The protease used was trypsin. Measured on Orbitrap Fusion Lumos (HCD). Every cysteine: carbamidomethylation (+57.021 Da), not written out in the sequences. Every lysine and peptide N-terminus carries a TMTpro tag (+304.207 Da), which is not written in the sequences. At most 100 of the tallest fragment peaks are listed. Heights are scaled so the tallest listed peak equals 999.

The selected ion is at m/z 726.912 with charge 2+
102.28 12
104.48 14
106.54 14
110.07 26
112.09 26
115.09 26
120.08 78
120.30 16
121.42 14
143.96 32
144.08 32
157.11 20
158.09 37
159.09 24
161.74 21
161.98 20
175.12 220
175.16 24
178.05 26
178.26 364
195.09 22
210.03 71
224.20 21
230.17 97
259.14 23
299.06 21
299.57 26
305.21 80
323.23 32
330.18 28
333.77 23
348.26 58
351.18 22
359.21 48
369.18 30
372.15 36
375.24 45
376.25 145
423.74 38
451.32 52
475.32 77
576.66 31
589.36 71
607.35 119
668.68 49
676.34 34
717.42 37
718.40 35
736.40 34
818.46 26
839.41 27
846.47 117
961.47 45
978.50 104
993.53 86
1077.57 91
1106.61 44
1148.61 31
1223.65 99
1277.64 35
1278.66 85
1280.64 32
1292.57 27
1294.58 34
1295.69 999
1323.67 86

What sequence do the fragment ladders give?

Precursor neutral mass is 1451.809 Da (m/z 726.912, charge state 2+).

The y-ion series, read from the C-terminus, with a start of 19.018 (water plus a proton):
y1 175.12: +156.10 = R
y? 607.35: +432.23 = a gap (residues unknown)
y? 736.40: +129.05 = E
y? 978.50: +242.10 = maybe N + Q; order not shown
y? 1077.57: +99.07 = V
Spacing between the final y ion and MH+: 375.25 = A with the terminal +304.21

b series, read from the N-terminus, starting from a proton (1.007):
b1 376.25: +375.24 = A with the terminal +304.21
b2 475.32: +99.07 = V
b3 589.36: +114.04 = N
b4 717.42: +128.06 = Q
b5 846.47: +129.05 = E
b6 993.53: +147.06 = F
b7 1106.61: +113.08 = L/I
(MH+ - H2O) less the final b ion: 328.20 = a gap (residues unknown)

From b 1106.61, y 175.12 and the neutral mass: 172.09 = maybe A + T; order not shown

Combined: AVNQEFL[172.09]R. These steps give only the mass of each gap. L = Leu or Ile.

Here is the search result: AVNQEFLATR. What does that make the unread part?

AT accounts for the 172.09 gap (calc. 172.085).
Its calculated mass is 1451.806 Da, and the precursor gives 1451.809.

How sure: 99%
Explained peaks: y1 (175.12); y5 (607.35); y6 (736.40); y8 (978.50); y9 (1077.57); b1 (376.25); b2 (475.32); b3 (589.36); b4 (717.42); b5 (846.47); b6 (993.53); b7 (1106.61); y1-H2O (157.11); y1-NH3 (158.09); y2-NH3 (259.14); y3-NH3 (330.18); y8-NH3 (961.47); a1 (348.26); precursor-NH3++ (718.40); int. NQE (372.15); immonium R-NH3 (112.09); immonium F (120.08); whole tag (305.21)